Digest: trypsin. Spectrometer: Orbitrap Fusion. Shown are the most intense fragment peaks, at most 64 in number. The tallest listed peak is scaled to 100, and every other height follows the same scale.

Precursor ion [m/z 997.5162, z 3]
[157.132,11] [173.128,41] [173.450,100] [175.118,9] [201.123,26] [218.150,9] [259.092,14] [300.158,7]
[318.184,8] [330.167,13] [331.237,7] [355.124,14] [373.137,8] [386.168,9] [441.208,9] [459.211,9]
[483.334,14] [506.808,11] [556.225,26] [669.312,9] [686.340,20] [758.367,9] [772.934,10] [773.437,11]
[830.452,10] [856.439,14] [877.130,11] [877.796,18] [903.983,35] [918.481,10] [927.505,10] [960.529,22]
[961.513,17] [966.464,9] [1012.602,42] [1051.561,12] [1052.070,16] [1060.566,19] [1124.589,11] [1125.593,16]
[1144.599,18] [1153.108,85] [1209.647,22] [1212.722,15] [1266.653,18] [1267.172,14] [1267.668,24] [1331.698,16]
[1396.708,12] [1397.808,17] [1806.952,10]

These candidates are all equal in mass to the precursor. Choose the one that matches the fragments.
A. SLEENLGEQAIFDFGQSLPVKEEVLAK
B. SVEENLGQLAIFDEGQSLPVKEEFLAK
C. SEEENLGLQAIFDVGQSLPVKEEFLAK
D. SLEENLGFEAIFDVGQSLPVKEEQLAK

SLEENLGEQAIFDFGQSLPVKEEVLAK, choice A. A count of matched b and y ions gives 19 for A, 2 for B, 7 for C and 10 for D.

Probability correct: 99%
Peak labels: 218.150 [y2], 331.237 [y3], 1012.602 [y9], 506.808 [y9^2+], 1212.722 [y11], 1397.808 [y13], 772.934 [y14^2+], 830.452 [y15^2+], 1806.952 [y16], 903.983 [y16^2+], 960.529 [y17^2+], 1124.589 [y20^2+], 1153.108 [y21^2+], 1209.647 [y22^2+], 1266.653 [y23^2+], 201.123 [b2], 330.167 [b3], 459.211 [b4], 686.340 [b6], 1051.561 [y19-NH3^2+], 1144.599 [y21-NH3^2+], 556.225 [b5-NH3], 669.312 [b6-NH3], 173.128 [a2], 259.092 [internal EE], 300.158 [internal LGE], 355.124 [internal EEN-H2O], 373.137 [internal EEN], 386.168 [internal GEQA], 773.437 [y14^2+ 13C], 1052.070 [y19-NH3^2+ 13C]